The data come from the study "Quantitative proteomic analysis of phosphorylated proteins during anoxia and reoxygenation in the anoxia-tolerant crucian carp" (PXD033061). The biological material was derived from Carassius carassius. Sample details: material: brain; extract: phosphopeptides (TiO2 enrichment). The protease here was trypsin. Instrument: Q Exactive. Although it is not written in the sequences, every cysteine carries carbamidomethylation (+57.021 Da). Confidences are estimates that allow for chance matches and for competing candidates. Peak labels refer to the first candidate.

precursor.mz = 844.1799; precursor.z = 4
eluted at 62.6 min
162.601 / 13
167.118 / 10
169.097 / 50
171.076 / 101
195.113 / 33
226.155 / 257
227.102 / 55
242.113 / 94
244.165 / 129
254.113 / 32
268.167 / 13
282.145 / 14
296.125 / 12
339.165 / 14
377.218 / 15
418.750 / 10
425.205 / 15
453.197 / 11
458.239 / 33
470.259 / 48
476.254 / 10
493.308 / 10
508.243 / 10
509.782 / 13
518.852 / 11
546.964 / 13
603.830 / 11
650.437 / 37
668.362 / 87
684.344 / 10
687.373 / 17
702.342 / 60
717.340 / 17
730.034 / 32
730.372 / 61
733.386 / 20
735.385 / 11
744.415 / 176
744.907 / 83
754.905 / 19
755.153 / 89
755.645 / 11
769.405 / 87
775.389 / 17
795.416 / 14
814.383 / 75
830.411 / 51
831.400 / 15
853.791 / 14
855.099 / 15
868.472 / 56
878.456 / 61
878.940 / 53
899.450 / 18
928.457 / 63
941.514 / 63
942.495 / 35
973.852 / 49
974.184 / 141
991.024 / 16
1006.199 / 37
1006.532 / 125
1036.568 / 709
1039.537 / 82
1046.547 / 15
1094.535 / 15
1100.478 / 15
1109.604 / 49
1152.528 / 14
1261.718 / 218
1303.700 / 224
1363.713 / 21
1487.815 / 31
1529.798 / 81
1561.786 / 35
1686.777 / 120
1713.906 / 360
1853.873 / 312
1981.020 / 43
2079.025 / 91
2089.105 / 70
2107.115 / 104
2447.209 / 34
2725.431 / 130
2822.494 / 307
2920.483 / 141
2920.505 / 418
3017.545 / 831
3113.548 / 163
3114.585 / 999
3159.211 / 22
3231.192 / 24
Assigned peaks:
  167.118 PP-CO internal
  169.097 AP internal
  171.076 b2-H2O
  195.113 PP internal
  226.155 y2-H2O
  227.102 PE internal
  242.113 b3-H2O
  244.165 y2
  268.167 PAV internal
  282.145 PPS internal
  339.165 b4-H2O
  425.205 PTPE internal
  453.197 PEPE internal
  470.259 y4
  476.254 PPPPS internal
  508.243 PPSPE internal
  509.782 y10-H2O^2
  668.362 y6
  687.373 y13-NH3^2
  730.034 y20^3
  730.372 y20^3 13C
  744.415 y14^2
  769.405 y7
  868.472 y8
  1006.532 y28^3
  1036.568 y10
  1094.535 y20^2
  1109.604 y21-H3PO4^2
  1261.718 y12
  1363.713 y25^2
  1487.815 y14
  1713.906 y16
  2725.431 y26-H3PO4
  2822.494 y27-H3PO4
  2920.483 y27
  3017.545 y28
  3113.548 b30-NH3
  3114.585 y29
Best match: STAPPPPSPEPKPPVT[+79.9663]PEPEPKPAVTPTPEPK - leaning, 70%; STAPPPPS[+79.9663]PEPKPPVTPEPEPKPAVTPTPEPK - doubtful, 25%
Too few site-determining ions to place the modification firmly.
Observed mass: 3372.690 Da